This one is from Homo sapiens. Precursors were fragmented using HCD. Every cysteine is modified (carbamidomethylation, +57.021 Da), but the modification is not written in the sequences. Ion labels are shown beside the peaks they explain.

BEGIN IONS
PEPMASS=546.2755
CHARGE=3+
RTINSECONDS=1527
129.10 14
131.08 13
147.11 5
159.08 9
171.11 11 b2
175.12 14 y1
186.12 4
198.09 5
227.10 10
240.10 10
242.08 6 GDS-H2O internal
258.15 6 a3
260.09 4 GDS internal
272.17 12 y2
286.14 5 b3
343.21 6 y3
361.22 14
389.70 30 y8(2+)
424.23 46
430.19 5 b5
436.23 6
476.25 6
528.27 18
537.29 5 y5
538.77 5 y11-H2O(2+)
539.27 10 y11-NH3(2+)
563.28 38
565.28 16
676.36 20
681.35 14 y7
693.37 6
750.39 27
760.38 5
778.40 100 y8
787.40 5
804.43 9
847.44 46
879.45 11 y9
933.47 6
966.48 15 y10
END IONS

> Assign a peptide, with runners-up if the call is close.
LGDSGIQSTPGSGHAPR, probability 99%